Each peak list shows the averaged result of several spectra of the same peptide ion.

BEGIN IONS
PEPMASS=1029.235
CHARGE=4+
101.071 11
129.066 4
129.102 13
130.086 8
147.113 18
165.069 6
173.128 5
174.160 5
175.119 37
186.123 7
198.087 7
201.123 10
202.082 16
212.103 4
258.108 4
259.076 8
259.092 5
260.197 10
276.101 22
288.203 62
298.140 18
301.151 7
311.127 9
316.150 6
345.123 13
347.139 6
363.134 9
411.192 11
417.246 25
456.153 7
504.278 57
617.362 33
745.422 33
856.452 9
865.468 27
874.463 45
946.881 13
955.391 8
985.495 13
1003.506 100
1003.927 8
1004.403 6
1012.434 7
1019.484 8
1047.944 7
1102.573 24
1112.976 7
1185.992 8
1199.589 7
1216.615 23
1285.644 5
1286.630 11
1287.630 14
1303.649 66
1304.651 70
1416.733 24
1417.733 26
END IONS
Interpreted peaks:
mz,ion
101.071,Imm-Q
173.128,SL-CO internal
175.119,y(1)
201.123,SL internal
202.082,NS internal
258.108,EQ internal
259.092,EE internal
276.101,QM[+15.9949] internal
288.203,y(2)
301.151,SNV internal
345.123,M[+15.9949]QS-H2O internal
347.139,AQM[+15.9949] internal
363.134,M[+15.9949]QS internal
417.246,y(3)
504.278,y(4)
617.362,y(5)
745.422,y(6)
856.452,y(7)-H2O
874.463,y(7)
985.495,y(8)-H2O
1003.506,y(8)
1003.927,b(17)-NH3²⁺
1102.573,y(9)
1199.589,y(10)-NH3
1216.615,y(10)
1285.644,y(11)-H2O
1286.630,y(11)-NH3
1287.630,y(11)-NH3 iso1
1303.649,y(11)
1304.651,y(11) iso1
1416.733,y(12)
1417.733,y(12) iso1
Proposed sequence: C[+57.0215]LQNSLC[+57.0215]EAEDRFGTELAQM[+15.9949]QSLISNVEEQLSEIR (highly likely, 90%)
Elemental formula: C169H277N49O64S3
Calculated mass: 4112.9089 Da
Intensity explained: 78%
Cleavages seen: 12 of 34

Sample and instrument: Derived from Homo sapiens. Ion dissociation was performed by HCD.